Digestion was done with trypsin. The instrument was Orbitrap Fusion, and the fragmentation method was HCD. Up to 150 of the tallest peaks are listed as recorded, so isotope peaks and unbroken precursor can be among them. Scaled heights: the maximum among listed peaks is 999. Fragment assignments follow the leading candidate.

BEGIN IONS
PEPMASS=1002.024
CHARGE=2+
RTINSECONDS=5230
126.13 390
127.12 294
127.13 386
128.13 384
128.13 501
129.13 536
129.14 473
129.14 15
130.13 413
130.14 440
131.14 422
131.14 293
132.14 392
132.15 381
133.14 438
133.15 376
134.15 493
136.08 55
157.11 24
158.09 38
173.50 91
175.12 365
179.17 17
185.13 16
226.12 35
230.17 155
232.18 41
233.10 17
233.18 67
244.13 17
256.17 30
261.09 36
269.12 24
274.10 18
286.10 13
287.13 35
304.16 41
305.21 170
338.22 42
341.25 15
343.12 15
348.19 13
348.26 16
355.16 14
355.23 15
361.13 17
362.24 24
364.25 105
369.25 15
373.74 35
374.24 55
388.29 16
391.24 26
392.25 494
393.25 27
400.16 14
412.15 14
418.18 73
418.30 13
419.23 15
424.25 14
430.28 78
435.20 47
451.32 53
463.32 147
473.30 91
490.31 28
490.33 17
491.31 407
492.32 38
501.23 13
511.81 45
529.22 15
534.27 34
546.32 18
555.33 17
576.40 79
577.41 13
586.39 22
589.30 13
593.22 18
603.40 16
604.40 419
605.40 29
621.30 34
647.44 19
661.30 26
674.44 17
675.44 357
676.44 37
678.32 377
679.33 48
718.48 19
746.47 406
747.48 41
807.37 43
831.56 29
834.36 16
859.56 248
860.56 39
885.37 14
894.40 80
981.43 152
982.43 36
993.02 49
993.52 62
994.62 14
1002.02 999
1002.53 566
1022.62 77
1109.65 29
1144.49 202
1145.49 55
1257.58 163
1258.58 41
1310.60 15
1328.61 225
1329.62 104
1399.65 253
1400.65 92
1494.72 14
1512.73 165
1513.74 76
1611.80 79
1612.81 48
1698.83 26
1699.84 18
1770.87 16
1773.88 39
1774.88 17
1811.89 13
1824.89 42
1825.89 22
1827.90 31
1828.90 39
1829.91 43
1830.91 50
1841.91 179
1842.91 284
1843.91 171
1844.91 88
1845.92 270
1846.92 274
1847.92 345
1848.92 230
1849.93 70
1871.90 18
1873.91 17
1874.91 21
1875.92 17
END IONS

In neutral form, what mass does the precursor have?
2002.033 Da [(m/z − 1.00728) × 2].

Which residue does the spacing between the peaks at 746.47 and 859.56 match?
gap=113.09; residue=leucine or isoleucine (L/I); residue mass=113.08

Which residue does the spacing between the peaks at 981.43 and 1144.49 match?
The gap is 163.06, which matches tyrosine (Y), residue mass 163.06.

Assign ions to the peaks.
175.12 (y1 +R), 304.16 (y2 +E), 435.20 (y3 +M), 534.27 (y4 +V), 621.30 (y5 +S), 678.32 (y6 +G), 807.37 (y7 +E), 894.40 (y8 +S), 981.43 (y9 +S), 1144.49 (y10 +Y), 1257.58 (y11 +L), 1328.61 (y12 +A), 1399.65 (y13 +A), 1512.73 (y14 +L), 1611.80 (y15 +V), 392.25 (b1 +(+304.21)-S), 491.31 (b2 +V), 604.40 (b3 +L), 675.44 (b4 +A), 746.47 (b5 +A), 859.56 (b6 +L), 1022.62 (b7 +Y), 1109.65 (b8 +S), 157.11 (y1-H2O), 158.09 (y1-NH3), 287.13 (y2-NH3), 418.18 (y3-NH3), 661.30 (y6-NH3), 1310.60 (y12-H2O), 1494.72 (y14-H2O), 473.30 (b2-H2O), 586.39 (b3-H2O), 364.25 (a1), 463.32 (a2), 576.40 (a3), 647.44 (a4), 718.48 (a5), 831.56 (a6), 994.62 (a7), 993.02 (precursor-H2O++), 1002.02 (precursor++), 185.13 (int LA), 226.12 (int GSV-H2O), 233.10 (int ME-CO), 244.13 (int GSV), 256.17 (int LAA), 261.09 (int ME), 274.10 (int SEG), 348.19 (int ALY), 355.23 (int VLAA), 361.13 (int SSEG), 369.25 (int LAAL), 419.23 (int AALY), 136.08 (imm(Y)), 305.21 (tag ion), 126.13 (reporter ion), 127.12 (reporter ion), 127.13 (reporter ion), 128.13 (reporter ion), 128.13 (reporter ion), 129.13 (reporter ion), 129.14 (reporter ion), 129.14 (reporter ion), 130.13 (reporter ion), 130.14 (reporter ion), 131.14 (reporter ion), 131.14 (reporter ion), 132.14 (reporter ion), 132.15 (reporter ion), 133.14 (reporter ion), 133.15 (reporter ion), 134.15 (reporter ion), 393.25 (b1 13C), 492.32 (b2 13C), 577.41 (a3 13C), 605.40 (b3 13C), 676.44 (b4 13C), 679.33 (y6 13C), 747.48 (b5 13C), 860.56 (b6 13C), 982.43 (y9 13C), 993.52 (precursor-H2O++ 13C), 1002.53 (precursor++ 13C), 1145.49 (y10 13C), 1258.58 (y11 13C), 1329.62 (y12 13C), 1400.65 (y13 13C), 1513.74 (y14 13C), 1612.81 (y15 13C)

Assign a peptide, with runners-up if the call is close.
(+304.21)-SVLAALYSSEGSVMER
Reliability: 99%

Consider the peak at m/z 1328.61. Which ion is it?
Peak m/z 1328.61 -> y12: the last 12 residues (ALYSSEGSVMER), charge 1+.

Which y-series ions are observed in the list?
y1, y2, y3, y4, y5, y6, y7, y8, y9, y10, y11, y12, y13, y14 and y15.